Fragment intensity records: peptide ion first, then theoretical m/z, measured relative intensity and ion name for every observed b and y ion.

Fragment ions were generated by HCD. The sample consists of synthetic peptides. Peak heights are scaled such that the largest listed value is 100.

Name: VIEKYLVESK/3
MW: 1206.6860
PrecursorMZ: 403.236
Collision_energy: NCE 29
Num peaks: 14
147.113 81 y1
213.160 25 b2
234.145 87 y2
363.187 46 y3
433.753 47 y7^2
462.256 68 y4
498.274 42 y8^2
554.816 100 y9^2
575.340 48 y5
633.361 18 b5
738.403 92 y6
746.445 12 b6
866.498 39 y7
995.541 16 y8

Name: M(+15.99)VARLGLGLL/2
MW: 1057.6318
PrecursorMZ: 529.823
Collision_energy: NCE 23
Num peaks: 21
132.102 26 y1
245.186 18 y2
247.111 17 b2
302.207 12 y3
318.148 6 b3
322.681 1 b6^2
379.223 5 b7^2
407.734 72 b8^2
415.292 4 y4
464.276 85 b9^2
472.313 6 y5
474.249 8 b4
585.397 5 y6
587.333 10 b5
644.355 9 b6
741.498 8 y7
757.439 36 b7
812.535 43 y8
814.460 100 b8
911.604 3 y9
927.544 44 b9

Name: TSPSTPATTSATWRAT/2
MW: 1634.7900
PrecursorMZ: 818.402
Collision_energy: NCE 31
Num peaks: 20
189.087 4 b2
286.140 11 b3
347.204 2 y3
373.172 1 b4
474.219 3 b5
533.283 4 y4
581.796 19 y11^2
632.320 12 y12^2
634.331 6 y5
705.368 4 y6
724.362 50 y14^2
767.878 3 y15^2
792.400 11 y7
893.448 13 y8
994.495 14 y9
1065.532 8 y10
1162.585 100 y11
1263.633 9 y12
1350.665 7 y13
1447.718 5 y14

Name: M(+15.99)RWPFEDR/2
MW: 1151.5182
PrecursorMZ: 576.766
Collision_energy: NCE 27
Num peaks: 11
175.119 98 y1
290.146 100 y2
304.144 13 b2
425.198 4 y6^2
490.223 9 b3
503.249 7 y7^2
663.310 36 y5
734.344 8 b5
849.389 35 y6
863.387 62 b6
978.414 54 b7

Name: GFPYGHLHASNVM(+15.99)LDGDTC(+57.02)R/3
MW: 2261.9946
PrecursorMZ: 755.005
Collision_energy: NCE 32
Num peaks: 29
175.119 13 y1
205.097 18 b2
335.150 4 y2
436.197 45 y3
490.741 4 b9^2
492.200 9 y8^2
591.278 14 b11^2
608.246 90 y5
640.812 12 b12^2
714.330 25 b13^2
723.273 98 y6
746.319 15 y13^2
772.378 8 b7
802.861 9 y14^2
828.385 5 b15^2
836.357 100 y7
871.391 13 y15^2
899.902 22 y16^2
909.437 5 b8
980.474 9 b9
981.433 27 y17^2
983.392 46 y8
1029.960 55 y18^2
1082.460 10 y9
1181.549 9 b11
1196.503 8 y10
1283.536 17 y11
1354.573 10 y12
1427.652 9 b13

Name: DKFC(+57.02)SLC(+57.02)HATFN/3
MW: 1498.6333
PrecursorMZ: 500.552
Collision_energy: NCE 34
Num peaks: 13
133.061 100 y1
244.129 15 b2
280.129 5 y2
319.634 1 b5^2
391.198 9 b3
524.721 17 b8^2
551.228 5 b4
560.239 16 b9^2
610.763 14 b10^2
638.260 4 b5
684.297 2 b11^2
751.344 2 b6
911.375 4 b7

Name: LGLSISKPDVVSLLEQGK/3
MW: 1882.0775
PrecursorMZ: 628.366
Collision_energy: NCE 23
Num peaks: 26
147.113 16 y1
171.113 30 b2
204.134 10 y2
284.197 34 b3
332.193 8 y3
344.205 6 y6^2
371.229 18 b4
387.721 20 y7^2
437.256 21 y8^2
461.235 41 y4
484.313 17 b5
505.798 19 b10^2
555.332 26 b11^2
574.320 66 y5
592.830 13 y11^2
598.848 21 b12^2
656.877 12 y12^2
687.404 30 y6
700.393 51 y13^2
756.935 32 y14^2
774.436 85 y7
800.451 100 y15^2
856.993 26 y16^2
873.504 10 y8
885.504 40 y17^2
1010.588 25 b10

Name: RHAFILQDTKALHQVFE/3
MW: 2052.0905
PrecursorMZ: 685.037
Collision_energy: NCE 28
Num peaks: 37
148.060 23 y1
256.640 6 b4^2
294.167 2 b2
295.129 77 y2
313.182 14 b5^2
365.204 5 b3
369.724 15 b6^2
394.197 5 y3
433.753 19 b7^2
486.269 3 y8^2
491.267 19 b8^2
512.273 18 b4
522.256 9 y4
536.793 20 y9^2
541.791 10 b9^2
594.306 4 y10^2
605.838 6 b10^2
625.357 44 b5
641.357 17 b11^2
658.336 4 y11^2
659.315 13 y5
697.899 16 b12^2
714.878 3 y12^2
738.441 22 b6
766.428 100 b13^2
772.399 3 y6
830.458 45 b14^2
843.436 11 y7
866.500 13 b7
879.992 67 b15^2
953.526 11 b16^2
971.531 5 y8
981.526 23 b8
1072.579 5 y9
1082.574 5 b9
1187.605 8 y10
1315.664 2 y11

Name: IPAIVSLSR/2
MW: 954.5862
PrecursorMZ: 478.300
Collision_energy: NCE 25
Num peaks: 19
175.119 1 y1
211.144 7 b2
262.151 1 y2
281.171 1 y5^2
282.181 9 b3
337.713 1 y6^2
373.232 1 y7^2
375.235 1 y3
395.265 3 b4
421.758 100 y8^2
462.267 8 y4
494.334 1 b5
561.336 15 y5
581.366 1 b6
674.420 8 y6
694.450 1 b7
745.457 15 y7
781.482 1 b8
842.509 7 y8

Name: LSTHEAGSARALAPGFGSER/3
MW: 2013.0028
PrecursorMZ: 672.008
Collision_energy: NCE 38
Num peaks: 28
175.119 33 y1
201.123 8 b2
298.145 5 y5^2
304.162 1 y2
375.182 8 y7^2
410.701 2 y8^2
439.230 5 b4
448.215 4 y4
505.754 2 b10^2
541.273 3 b11^2
568.273 5 b5
580.812 2 y11^2
595.283 3 y5
616.331 4 y12^2
633.333 4 b13^2
652.305 10 y6
659.847 3 y13^2
688.357 26 y14^2
696.331 2 b7
723.876 90 y15^2
749.358 32 y7
788.397 100 y16^2
820.395 13 y8
856.927 32 y17^2
907.451 11 y18^2
933.479 8 y9
950.967 8 y19^2
1004.516 9 y10

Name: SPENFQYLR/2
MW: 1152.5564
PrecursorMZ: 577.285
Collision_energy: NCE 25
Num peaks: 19
175.119 13 y1
185.092 25 b2
288.203 12 y2
314.135 17 b3
363.700 2 y5^2
420.722 1 y6^2
428.178 12 b4
451.266 26 y3
485.243 4 y7^2
533.769 100 y8^2
575.246 9 b5
579.325 36 y4
703.305 4 b6
726.393 33 y5
840.436 51 y6
866.368 2 b7
969.479 40 y7
979.452 3 b8
1066.532 3 y8